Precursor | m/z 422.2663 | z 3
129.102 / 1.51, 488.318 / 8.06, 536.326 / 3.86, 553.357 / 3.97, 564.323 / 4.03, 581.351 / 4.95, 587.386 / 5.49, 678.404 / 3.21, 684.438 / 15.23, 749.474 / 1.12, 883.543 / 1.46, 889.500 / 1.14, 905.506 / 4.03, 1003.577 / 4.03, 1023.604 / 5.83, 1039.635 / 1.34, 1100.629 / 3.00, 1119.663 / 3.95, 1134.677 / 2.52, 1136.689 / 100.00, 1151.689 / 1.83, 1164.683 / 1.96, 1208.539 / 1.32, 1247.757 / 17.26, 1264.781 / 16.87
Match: KPRQAPVTRVL [near certain]
Share of listed intensity explained: 77%
From protein: Probable ATP-dependent RNA helicase DDX27 (DDX27, Q96GQ7)
Position in protein: 252-262
Species: Homo sapiens
Matched peaks: 488.318 -> y4, 553.357 -> a5, 564.323 -> b5-NH3, 581.351 -> b5, 587.386 -> y5, 678.404 -> b6, 684.438 -> y6, 883.543 -> y8, 1039.635 -> y9, 1119.663 -> y10-NH3, 1136.689 -> y10, 1264.781 -> prec

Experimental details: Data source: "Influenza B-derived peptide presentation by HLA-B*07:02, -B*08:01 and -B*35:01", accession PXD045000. This one is from Homo sapiens. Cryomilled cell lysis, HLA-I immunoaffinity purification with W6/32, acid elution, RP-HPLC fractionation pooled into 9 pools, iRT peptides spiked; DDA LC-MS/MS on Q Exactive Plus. The sample: strain: C1R.B*07:02; material: B-lymphoblastoid cells; genotype: transfected with HLA-B*07:02; treatment: uninfected; extract: HLA class I peptides immunopurified with W6/32 antibody; fraction: pool 3. These are peptides measured without any protease digest.